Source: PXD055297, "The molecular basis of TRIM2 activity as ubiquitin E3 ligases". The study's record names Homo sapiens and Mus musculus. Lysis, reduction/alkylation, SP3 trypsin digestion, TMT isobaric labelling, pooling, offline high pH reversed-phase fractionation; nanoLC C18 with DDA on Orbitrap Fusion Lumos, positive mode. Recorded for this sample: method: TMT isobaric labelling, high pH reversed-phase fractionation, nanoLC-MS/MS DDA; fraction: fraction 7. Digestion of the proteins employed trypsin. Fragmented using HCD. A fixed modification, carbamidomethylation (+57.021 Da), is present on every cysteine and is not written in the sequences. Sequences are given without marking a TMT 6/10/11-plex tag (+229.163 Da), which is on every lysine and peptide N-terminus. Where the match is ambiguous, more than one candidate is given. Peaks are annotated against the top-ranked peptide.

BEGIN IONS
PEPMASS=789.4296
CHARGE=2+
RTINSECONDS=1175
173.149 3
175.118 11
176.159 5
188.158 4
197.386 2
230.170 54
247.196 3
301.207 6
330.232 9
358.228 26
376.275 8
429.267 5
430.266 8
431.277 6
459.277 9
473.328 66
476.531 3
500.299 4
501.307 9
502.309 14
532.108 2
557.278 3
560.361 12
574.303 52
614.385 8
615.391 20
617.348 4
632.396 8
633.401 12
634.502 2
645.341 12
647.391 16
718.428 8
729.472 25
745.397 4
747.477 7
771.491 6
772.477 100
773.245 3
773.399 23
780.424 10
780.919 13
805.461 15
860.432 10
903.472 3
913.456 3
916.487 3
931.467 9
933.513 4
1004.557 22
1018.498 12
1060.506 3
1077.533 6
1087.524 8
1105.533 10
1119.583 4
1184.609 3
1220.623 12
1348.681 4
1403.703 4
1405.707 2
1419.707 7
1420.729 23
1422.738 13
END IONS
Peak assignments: y1 +K (376.275), y2 +P (473.328), y3 +S (560.361), y4 +S (647.391), y5 +A (718.428), y6 +S (805.461), y7 +Q (933.513), y8 +A (1004.557), y9 +D (1119.583), y10 +T (1220.623), b1 +Q (358.228), b2 +T (459.277), b3 +D (574.303), b4 +A (645.341), b5 +Q (773.399), b6 +S (860.432), b7 +A (931.467), b8 +S (1018.498), b9 +S (1105.533), y7-NH3 (916.487), b3-NH3 (557.278), b7-H2O (913.456), b9-H2O (1087.524), a1 (330.232), a2 (431.277), a4 (617.348), a7 (903.472), a9 (1077.533), prec-H2O++ (780.424), prec-NH3++ (780.919), intact tag (230.170)
Leading candidate: QTDAQSASSPK, probability 99%
PTMs: only the fixed ones
Formula: C60[13C]8H114N16[15N]2O24
Calculated mass: 1576.8462 Da
Precursor mass error: -1.0 ppm
Explained intensity: 57%
Neutral mass: 1576.845 Da
Order taken from the database: none